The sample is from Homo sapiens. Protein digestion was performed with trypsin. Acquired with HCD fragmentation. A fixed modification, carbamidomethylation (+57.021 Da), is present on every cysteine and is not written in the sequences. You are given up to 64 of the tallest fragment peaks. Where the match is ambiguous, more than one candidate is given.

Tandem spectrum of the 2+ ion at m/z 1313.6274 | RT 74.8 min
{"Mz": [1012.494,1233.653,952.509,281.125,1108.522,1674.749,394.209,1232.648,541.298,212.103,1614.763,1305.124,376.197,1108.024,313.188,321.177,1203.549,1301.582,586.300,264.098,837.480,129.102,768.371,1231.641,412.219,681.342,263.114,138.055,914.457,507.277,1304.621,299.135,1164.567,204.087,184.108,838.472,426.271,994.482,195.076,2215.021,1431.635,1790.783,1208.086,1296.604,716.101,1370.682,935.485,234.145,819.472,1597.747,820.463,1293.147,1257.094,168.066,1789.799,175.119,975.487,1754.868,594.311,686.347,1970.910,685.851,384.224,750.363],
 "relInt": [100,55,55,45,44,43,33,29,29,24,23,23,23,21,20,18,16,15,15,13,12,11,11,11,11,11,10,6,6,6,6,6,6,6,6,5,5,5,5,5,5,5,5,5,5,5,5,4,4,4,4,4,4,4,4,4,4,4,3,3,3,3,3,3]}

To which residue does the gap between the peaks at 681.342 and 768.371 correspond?
The spacing comes out at 87.029. That corresponds to serine (S), residue mass 87.032.

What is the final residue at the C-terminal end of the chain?
K (lysine).

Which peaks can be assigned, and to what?
129.10: y1-H2O; 184.11: a2; 195.08: b2-NH3; 212.10: b2; 234.15: y2; 281.13: b3-H2O; 299.14: b3; 313.19: internal-PSK; 321.18: y3; 384.22: a4; 394.21: b4-H2O; 412.22: b4; 426.27: internal-LPSK; 507.28: y5; 541.30: internal-PSKLD; 594.31: y6; 681.34: y7; 768.37: y8; 819.47: b8-H2O; 820.46: b8-NH3; 837.48: b8; 935.49: b9-NH3; 952.51: b9; 994.48: y10-H2O; 1012.49: y10; 1108.02: y21 2+; 1108.52: y21 2+ iso1; 1164.57: y22 2+; 1208.09: y23 2+; 1301.58: y13; 1304.62: precursor-H2O 2+; 1305.12: precursor-NH3 2+; 1597.75: b15-NH3; 1614.76: b15; 1674.75: y16; 2215.02: y21

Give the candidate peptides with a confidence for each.
* NPSLPSKLDPFESSDPFSSSSVSSK, 99%

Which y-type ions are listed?
y2, y3, y5, y6, y7, y8, y10, y13, y16, y21, y22 and y23.

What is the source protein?
Epidermal growth factor receptor substrate 15-like 1 (EPS15L1, Q9UBC2), residues 695 to 719.

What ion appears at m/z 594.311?
At m/z 594.311 the ion is y6, which denotes the last 6 residues (SSVSSK), charge 1+.